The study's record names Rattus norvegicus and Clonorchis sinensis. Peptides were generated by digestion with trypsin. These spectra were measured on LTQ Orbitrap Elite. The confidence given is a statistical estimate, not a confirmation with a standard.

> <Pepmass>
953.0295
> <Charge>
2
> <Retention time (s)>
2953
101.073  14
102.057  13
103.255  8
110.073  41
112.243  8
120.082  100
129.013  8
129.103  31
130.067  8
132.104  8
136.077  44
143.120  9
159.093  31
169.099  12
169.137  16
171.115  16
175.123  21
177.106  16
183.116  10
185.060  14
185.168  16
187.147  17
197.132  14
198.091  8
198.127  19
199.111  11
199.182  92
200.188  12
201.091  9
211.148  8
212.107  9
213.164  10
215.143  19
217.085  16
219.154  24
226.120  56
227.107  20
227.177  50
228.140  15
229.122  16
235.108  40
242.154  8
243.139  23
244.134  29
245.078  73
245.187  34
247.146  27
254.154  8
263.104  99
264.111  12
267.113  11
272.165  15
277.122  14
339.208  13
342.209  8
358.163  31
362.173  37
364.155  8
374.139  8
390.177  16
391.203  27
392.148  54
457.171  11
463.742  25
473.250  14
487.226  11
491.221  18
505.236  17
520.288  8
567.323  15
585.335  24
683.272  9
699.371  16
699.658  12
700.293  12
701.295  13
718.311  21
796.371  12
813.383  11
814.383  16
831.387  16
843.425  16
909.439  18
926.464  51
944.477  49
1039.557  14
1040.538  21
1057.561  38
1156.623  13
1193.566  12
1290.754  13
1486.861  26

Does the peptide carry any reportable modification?
No, there is none to report.

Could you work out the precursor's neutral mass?
That works out to 1904.044 Da: (m/z − 1.00728) × 2.

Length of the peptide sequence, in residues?
Number of residues: 17.

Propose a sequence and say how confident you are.
LIDKDNSGTIVFDELLL - very strong, 99%

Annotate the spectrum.
102.06 → immonium E
120.08 → immonium F
132.10 → y1
199.18 → a2
200.19 → a2 iso1
227.18 → b2
245.19 → y2
254.15 → int GTI-H2O
272.17 → int GTI
342.21 → b3
358.16 → int DEL
362.17 → int VFD
374.14 → int FDE-H2O
392.15 → int FDE
463.74 → b9-H2O 2+
505.24 → int FDEL
520.29 → b10-H2O 2+
567.32 → b5-H2O
585.34 → b5
699.37 → b6
843.43 → b8
926.46 → b9-H2O
944.48 → b9
1039.56 → b10-H2O
1040.54 → b10-NH3
1057.56 → b10
1156.62 → b11

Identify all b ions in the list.
b2, b3, b5, b6, b8, b9, b10 and b11.

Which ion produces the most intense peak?
Peak at m/z 120.082, assigned immonium F: the immonium ion of phenylalanine.

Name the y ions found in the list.
y1 and y2.